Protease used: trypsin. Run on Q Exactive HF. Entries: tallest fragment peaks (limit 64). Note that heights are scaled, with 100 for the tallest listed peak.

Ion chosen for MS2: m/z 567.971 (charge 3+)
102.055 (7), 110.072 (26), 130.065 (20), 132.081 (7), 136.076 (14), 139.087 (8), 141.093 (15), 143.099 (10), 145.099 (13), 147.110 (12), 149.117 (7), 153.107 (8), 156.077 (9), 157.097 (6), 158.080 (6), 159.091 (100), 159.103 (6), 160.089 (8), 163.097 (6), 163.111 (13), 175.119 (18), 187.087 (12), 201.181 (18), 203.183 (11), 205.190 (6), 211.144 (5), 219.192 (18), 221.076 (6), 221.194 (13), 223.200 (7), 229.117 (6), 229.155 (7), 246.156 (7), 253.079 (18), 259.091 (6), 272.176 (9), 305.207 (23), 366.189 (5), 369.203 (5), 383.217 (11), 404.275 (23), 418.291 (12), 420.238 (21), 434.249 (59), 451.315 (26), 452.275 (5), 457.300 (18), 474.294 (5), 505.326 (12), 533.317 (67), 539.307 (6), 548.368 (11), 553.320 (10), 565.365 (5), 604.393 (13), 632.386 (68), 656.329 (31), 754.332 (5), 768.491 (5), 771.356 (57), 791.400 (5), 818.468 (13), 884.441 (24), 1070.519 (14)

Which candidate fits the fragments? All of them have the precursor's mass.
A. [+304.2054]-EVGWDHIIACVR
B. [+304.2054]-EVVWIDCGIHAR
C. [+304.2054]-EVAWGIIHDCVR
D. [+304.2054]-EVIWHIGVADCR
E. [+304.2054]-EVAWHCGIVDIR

The answer is [+304.2054]-EVVWIDCGIHAR, option B.

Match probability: 0.99
Ions assigned:
- 175.12: y1
- 246.16: y2
- 383.22: y3
- 553.32: y5
- 656.33: y6
- 771.36: y7
- 884.44: y8
- 1070.52: y9
- 434.25: b1
- 533.32: b2
- 632.39: b3
- 818.47: b4
- 366.19: y3-NH3
- 754.33: y7-NH3
- 505.33: a2
- 604.39: a3
- 229.12: internal ID
- 102.06: E immonium
- 110.07: H immonium
- 159.09: W immonium